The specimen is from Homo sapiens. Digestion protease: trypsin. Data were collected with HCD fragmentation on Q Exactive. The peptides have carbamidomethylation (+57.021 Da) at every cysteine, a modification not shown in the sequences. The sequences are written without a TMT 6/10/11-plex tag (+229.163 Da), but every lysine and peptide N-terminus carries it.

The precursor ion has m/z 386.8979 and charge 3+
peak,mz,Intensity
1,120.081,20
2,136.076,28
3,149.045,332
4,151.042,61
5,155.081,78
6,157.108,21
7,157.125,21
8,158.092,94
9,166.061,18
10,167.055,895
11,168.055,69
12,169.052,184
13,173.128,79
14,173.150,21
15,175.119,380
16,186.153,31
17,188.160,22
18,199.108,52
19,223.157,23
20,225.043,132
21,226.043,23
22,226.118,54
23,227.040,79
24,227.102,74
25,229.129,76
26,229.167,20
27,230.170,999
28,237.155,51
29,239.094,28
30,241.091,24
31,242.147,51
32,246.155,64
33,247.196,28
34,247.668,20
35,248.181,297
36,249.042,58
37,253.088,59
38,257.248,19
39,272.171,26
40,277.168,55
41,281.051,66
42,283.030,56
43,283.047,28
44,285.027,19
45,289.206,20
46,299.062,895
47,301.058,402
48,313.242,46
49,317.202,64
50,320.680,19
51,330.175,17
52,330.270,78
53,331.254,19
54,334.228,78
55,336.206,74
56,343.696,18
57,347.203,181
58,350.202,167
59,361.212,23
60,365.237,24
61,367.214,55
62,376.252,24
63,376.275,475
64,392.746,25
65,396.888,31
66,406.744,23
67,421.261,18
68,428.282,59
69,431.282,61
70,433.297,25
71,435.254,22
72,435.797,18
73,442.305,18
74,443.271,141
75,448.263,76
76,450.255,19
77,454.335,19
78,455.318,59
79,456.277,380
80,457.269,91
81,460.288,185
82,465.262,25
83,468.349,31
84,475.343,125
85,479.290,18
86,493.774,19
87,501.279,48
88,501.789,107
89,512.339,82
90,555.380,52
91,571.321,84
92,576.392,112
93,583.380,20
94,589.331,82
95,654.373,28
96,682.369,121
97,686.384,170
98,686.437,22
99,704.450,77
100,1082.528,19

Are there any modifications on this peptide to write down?
No, none to report.

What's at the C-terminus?
Arginine [R].

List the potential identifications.
SRPELTAR - 99%

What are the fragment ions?
230.170 cleaved tag
175.119 y1+
456.277 b2-NH3+
460.288 y4+
347.203 y3+
686.384 y6+
350.202 b4++
682.369 b4-NH3+
158.092 y1-NH3+
457.269 b6++
571.321 y5-H2O+
589.331 y5+
229.129 y2-NH3+
448.263 b6-H2O++
317.202 b1+
246.155 y2+
277.168 b3-NH3++
237.155 b2++
406.744 b5++
157.108 y1-H2O+
289.206 a1+
343.696 y6++
330.175 y3-NH3+

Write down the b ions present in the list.
b1, b2, b4, b5 and b6.

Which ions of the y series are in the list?
y1, y2, y3, y4, y5 and y6.